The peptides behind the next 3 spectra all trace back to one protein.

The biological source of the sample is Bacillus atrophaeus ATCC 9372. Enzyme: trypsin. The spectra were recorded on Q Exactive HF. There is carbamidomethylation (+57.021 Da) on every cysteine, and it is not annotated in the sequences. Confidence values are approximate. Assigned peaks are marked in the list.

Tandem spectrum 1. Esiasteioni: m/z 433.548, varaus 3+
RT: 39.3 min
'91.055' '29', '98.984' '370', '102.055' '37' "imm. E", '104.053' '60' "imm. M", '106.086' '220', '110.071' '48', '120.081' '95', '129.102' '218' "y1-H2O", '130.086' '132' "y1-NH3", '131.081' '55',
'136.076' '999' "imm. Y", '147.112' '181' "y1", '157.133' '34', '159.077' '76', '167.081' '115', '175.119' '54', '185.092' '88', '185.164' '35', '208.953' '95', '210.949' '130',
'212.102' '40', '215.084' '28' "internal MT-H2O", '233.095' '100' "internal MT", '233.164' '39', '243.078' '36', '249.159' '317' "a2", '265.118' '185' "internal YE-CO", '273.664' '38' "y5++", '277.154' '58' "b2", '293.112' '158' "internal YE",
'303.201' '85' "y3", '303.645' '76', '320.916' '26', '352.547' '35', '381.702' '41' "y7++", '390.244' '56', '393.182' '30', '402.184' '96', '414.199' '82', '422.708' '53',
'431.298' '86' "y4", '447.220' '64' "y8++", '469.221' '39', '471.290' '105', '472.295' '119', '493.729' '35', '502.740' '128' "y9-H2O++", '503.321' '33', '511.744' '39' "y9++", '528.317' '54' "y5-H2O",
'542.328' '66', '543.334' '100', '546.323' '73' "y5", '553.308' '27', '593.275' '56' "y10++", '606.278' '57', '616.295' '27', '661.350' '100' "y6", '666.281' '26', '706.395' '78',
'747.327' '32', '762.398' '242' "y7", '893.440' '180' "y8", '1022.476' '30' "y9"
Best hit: LYEMTDDKGVK
Confidence: confident

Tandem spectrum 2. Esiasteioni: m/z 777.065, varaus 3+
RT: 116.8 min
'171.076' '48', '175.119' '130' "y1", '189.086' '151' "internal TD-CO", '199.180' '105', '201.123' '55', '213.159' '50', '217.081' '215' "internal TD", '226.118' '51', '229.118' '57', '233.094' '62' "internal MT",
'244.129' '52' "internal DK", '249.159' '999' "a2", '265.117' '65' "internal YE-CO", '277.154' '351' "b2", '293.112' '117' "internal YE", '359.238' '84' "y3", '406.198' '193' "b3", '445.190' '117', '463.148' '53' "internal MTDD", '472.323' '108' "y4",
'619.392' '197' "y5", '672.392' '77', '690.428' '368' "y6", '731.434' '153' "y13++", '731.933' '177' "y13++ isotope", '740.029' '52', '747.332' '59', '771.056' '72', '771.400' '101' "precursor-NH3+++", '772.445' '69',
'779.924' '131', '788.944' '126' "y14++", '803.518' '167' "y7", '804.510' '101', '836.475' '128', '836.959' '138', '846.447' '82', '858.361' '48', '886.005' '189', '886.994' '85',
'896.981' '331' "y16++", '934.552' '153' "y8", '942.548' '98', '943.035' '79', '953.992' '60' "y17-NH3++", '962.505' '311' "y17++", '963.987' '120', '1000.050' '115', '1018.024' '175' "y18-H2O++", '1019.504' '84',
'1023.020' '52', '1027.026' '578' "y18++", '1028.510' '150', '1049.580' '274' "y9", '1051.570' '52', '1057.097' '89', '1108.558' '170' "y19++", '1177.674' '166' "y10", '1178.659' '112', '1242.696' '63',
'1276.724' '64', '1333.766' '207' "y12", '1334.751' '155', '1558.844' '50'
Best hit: LYEMTDDKGVKDMLAFLLAR
Confidence: fairly confident

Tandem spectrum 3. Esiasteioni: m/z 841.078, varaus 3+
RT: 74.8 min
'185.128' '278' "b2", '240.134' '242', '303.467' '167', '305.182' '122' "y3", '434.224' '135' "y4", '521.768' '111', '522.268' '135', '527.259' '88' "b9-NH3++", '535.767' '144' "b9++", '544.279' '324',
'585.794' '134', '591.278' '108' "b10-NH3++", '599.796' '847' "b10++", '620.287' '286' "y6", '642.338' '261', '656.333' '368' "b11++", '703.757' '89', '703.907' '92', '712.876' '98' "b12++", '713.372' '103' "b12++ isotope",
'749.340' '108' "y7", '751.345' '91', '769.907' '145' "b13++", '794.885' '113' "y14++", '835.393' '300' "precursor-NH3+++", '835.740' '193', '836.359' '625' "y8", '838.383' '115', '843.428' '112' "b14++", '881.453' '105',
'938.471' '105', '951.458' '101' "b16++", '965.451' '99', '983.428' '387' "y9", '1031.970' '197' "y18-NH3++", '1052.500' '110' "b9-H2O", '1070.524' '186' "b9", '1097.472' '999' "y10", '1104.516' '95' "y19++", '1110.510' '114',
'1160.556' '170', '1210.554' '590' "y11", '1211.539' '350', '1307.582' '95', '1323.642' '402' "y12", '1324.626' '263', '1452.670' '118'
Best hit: ALEKQEFSHQLINFSEGEESAK
Confidence: confident

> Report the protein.
Manganese-containing catalase (BATR1942_20945, A0ABN3ZG85).

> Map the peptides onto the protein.
LYEMTDDKGVK (159-169), LYEMTDDKGVKDMLAFLLAR (159-178), ALEKQEFSHQLINFSEGEESAK (208-229).

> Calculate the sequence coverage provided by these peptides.
Sequence coverage: 42/273 residues, 15%.